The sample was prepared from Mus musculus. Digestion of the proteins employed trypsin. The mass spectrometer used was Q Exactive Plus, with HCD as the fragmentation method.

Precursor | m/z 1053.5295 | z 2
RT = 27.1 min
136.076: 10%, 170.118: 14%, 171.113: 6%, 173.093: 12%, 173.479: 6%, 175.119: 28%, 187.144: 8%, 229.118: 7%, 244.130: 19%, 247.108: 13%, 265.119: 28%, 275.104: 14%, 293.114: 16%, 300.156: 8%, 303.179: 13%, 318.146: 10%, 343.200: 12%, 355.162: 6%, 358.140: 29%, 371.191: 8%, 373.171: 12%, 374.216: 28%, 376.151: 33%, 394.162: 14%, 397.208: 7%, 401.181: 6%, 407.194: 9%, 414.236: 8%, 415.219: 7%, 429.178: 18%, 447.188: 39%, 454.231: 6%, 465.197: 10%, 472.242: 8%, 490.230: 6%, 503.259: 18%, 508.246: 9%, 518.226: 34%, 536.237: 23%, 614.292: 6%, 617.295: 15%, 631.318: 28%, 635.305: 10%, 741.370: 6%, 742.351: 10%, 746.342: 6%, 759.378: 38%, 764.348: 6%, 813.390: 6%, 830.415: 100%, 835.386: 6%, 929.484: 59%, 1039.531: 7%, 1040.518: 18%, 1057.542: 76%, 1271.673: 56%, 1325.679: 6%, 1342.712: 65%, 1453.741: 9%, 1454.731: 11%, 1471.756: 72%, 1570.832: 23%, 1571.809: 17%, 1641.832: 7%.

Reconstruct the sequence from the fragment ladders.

Precursor record: m/z 1053.5295 | charge 2+ | neutral mass 2105.044 Da.

Starting from water plus a proton (19.018), the y series reads from the C-terminus:
y1 175.119: +156.101 = R
y2 303.179: +128.060 = Q
y3 374.216: +71.037 = A
y4 503.259: +129.043 = E
y5 631.318: +128.059 = Q
y6 759.378: +128.060 = Q
y7 830.415: +71.037 = A
y8 929.484: +99.069 = V
y9 1057.542: +128.058 = Q
y? 1271.673: +214.131 = a gap consistent with L/I + T
y? 1342.712: +71.039 = A
y? 1471.756: +129.044 = E
y? 1570.832: +99.076 = V
From the last y ion up to MH+: 535.22 = a gap (residues unknown)

b series (read from the N-terminus; start 1.007, a proton):
b2 293.114: +292.107 = a gap consistent with E + Y
b3 394.162: +101.048 = T
b4 465.197: +71.035 = A
b5 536.237: +71.040 = A
b6 635.305: +99.068 = V
b7 764.348: +129.043 = E
b8 835.386: +71.038 = A

What the steps support is [292.107]TAAVEA[214.131]QVAQQEAQR; they leave the rest open.

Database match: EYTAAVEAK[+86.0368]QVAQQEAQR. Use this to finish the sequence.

EY accounts for the 292.107 gap (calc. 292.106).
K[+86.0368] accounts for the 214.131 gap (calc. 214.132).
The whole peptide comes to 2105.039 Da, against 2105.044 measured.

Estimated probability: 0.90
Peak identities:
136.08	Imm-Y
171.11	int(AV)
173.09	int(TA)
175.12	y1
229.12	int(VE)
244.13	int(TAA)
265.12	a2
275.10	b2-H2O
293.11	b2
300.16	int(AVE)
303.18	y2
343.20	int(K[+86.0368]Q)
371.19	int(AAVE)
374.22	y3
376.15	b3-H2O
394.16	b3
397.21	int(EAK[+86.0368]-H2O)
407.19	int(YTAA)
414.24	int(AK[+86.0368]Q)
415.22	int(EAK[+86.0368])
447.19	b4-H2O
465.20	b4
503.26	y4
518.23	b5-H2O
536.24	b5
614.29	y5-NH3
617.30	b6-H2O
631.32	y5
635.31	b6
741.37	y6-H2O
742.35	y6-NH3
746.34	b7-H2O
759.38	y6
764.35	b7
813.39	y7-NH3
830.42	y7
835.39	b8
929.48	y8
1039.53	y9-H2O
1040.52	y9-NH3
1057.54	y9
1271.67	y10
1325.68	y11-NH3
1342.71	y11
1453.74	y12-H2O
1454.73	y12-NH3
1471.76	y12
1570.83	y13